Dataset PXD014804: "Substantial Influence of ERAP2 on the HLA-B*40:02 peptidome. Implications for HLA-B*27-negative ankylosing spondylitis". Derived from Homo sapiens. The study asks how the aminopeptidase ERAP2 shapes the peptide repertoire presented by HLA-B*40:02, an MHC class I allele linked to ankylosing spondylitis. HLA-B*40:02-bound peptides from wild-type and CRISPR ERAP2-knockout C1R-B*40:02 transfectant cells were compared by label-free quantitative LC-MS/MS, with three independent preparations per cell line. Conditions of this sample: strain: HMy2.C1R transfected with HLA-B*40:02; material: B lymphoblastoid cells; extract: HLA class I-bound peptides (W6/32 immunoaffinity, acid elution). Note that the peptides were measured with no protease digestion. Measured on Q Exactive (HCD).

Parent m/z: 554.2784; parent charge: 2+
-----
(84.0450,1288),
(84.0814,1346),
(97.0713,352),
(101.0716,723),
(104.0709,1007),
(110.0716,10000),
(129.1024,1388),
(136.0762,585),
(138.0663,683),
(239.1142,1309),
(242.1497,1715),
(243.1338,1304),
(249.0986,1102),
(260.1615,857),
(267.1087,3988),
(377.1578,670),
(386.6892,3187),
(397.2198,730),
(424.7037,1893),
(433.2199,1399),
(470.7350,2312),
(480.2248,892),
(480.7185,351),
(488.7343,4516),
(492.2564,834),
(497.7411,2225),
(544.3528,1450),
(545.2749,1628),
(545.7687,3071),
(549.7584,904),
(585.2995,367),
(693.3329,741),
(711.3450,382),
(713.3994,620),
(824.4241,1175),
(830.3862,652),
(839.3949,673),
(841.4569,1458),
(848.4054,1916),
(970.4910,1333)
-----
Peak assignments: 260.1615 y2; 397.2198 y3; 585.2995 y5; 713.3994 y6; 841.4569 y7; 970.4910 y8; 267.1087 b2; 711.3450 b6; 848.4054 b7; 424.7037 b7++; 488.7343 b8++; 242.1497 y2-H2O; 243.1338 y2-NH3; 824.4241 y7-NH3; 249.0986 b2-H2O; 377.1578 b3-H2O; 693.3329 b6-H2O; 830.3862 b7-H2O; 480.2248 b8-NH3++; 239.1142 a2; 545.2749 precursor-H2O++; 545.7687 precursor-NH3++; 84.0450 imm E-H2O; 84.0814 imm K-NH3; 101.0716 imm Q; 110.0716 imm H
Match: HEQKTSHQL - 0.99
Modifications: none
Molecular formula: C46H74N16O16
Explained intensity: 72%
Species: Homo sapiens